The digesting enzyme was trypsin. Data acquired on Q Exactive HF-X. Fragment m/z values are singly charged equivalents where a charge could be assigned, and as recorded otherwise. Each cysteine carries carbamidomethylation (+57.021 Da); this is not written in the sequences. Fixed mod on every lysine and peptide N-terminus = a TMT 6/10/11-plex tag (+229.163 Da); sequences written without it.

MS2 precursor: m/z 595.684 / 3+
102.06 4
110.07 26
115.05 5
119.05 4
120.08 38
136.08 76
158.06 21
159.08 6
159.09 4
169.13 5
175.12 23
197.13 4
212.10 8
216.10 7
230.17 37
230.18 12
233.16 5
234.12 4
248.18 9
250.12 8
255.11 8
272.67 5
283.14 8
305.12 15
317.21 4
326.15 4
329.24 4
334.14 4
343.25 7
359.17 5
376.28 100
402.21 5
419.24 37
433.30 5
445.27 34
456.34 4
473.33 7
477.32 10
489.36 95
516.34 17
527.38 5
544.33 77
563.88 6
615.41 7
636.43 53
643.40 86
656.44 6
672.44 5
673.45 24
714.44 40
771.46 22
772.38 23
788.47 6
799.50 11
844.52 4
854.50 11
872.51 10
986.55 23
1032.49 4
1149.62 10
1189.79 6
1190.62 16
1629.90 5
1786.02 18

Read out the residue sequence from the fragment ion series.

The neutral mass is 1784.030 Da for the 3+ precursor at m/z 595.684.

y series from the C-terminal end, starting value H2O + H+ (19.018):
y1 376.28: +357.26 = K(+229.16)
y2 489.36: +113.08 = L/I
y3 636.43: +147.07 = F
y4 799.50: +163.07 = Y
Remainder from the last y ion to MH+: 985.54 = an unassigned stretch

For the b series, read from the N-terminus and start from a proton (1.007):
b1 317.21: +316.20 = S with the terminal +229.16
b2 445.27: +128.06 = Q
b3 544.33: +99.06 = V
b4 643.40: +99.07 = V
b5 714.44: +71.04 = A
b6 771.46: +57.02 = G
b7 872.51: +101.05 = T
b8 986.55: +114.04 = N
b9 1149.62: +163.07 = Y
From: last b ion; to: whole peptide (MH+ - H2O); difference: 617.41 = an unassigned stretch

The matched sequence, SQVVAGTNYFIK, has a theoretical mass of 1784.024 Da. Note that the steps do not separate L from I.

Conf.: confident, 99%
Annotation:
immonium F	120.08
immonium Y	136.08
internal GT	159.08
internal TN	216.10
intact tag	230.17
b1	317.21
y1	376.28
b2	445.27
y2	489.36
a3	516.34
b3	544.33
a4	615.41
y3	636.43
b4	643.40
b5	714.44
b6	771.46
y4	799.50
a7	844.52
b7-H2O	854.50
b7	872.51
b8	986.55
b9	1149.62